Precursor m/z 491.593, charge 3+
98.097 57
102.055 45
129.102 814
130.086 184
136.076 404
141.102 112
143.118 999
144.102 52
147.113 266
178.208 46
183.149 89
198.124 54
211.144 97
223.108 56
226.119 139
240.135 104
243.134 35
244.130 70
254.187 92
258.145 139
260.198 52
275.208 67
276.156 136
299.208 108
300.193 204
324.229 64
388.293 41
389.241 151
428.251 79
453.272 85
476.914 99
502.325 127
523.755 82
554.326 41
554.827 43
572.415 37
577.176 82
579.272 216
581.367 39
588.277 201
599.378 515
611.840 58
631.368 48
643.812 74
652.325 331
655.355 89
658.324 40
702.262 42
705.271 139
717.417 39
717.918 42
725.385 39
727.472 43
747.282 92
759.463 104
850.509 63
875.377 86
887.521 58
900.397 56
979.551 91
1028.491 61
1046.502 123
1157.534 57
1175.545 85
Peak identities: 147.113 y1, 275.208 y2, 388.293 y3, 572.415 y5, 850.509 y7, 979.551 y8, 554.326 y9++, 611.840 y10++, 655.355 y11++, 129.102 y1-H2O, 130.086 y1-NH3, 223.108 a2, 102.055 immonium E, 136.076 immonium Y, 554.827 y9++ iso1
Proposed peptide: YSN[Deamidated]KEYDALIKK (99%)
Elemental formula: C67H105N15O22
Calculated monoisotopic mass: 1471.7559 Da
Explained intensity: 28%
Bonds covered: 9 of 11
Order not shown by the fragments: Y6-D7, A8-L9

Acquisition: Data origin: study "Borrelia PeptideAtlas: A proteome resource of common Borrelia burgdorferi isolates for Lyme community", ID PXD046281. Sample source (organism): Borreliella burgdorferi. Sample details: run type: fraction series; strain: B31-5A4; extract: total proteome, high pH reversed-phase fractionation; fraction: fraction 13.